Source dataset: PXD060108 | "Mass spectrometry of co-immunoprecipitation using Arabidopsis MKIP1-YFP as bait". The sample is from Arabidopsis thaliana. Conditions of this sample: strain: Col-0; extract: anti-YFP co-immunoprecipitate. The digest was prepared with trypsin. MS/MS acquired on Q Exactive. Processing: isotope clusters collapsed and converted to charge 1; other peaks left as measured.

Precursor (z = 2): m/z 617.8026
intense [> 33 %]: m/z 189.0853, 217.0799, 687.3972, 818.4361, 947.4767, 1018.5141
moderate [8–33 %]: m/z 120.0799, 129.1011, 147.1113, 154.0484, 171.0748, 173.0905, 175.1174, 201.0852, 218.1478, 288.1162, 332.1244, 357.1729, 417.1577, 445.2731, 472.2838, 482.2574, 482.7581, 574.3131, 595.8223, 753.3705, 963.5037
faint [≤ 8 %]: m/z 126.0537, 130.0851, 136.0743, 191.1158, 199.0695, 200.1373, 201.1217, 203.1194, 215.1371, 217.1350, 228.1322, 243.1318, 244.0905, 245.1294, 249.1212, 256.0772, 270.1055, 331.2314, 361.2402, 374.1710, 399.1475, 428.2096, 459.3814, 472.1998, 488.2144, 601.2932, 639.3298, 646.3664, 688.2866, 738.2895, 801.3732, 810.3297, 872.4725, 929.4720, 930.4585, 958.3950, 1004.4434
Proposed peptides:
- SEAEMLENIAK | almost certain
Modified residues: none
Molecular formula: C51H87N13O20S
Theoretical neutral mass: 1233.5911 Da
Precursor mass error: -0.4 ppm
Matched intensity: 79%
Cleavages seen: 9 of 10
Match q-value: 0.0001
Residues the ladder does not order: S1-E2
Matched peaks:
y1-H2O 129.1011
y1-NH3 130.0851
y1 147.1113
internal-EA-CO 173.0905
a2 189.0853
b2-H2O 199.0695
y2-H2O 200.1373
internal-EA 201.0852
y2-NH3 201.1217
internal-LE-CO 215.1371
b2 217.0799
internal-ML-CO 217.1350
y2 218.1478
internal-NI 228.1322
internal-LE 243.1318
internal-EN 244.0905
internal-ML 245.1294
b3-H2O 270.1055
b3 288.1162
y3 331.2314
internal-AEM 332.1244
internal-LEN 357.1729
internal-EML 374.1710
b4-H2O 399.1475
b4 417.1577
internal-ENIA 428.2096
y4 445.2731
internal-MLEN 488.2144
y5 574.3131
y6 687.3972
y7 818.4361
y8-H2O 929.4720
y8-NH3 930.4585
y8 947.4767
y9 1018.5141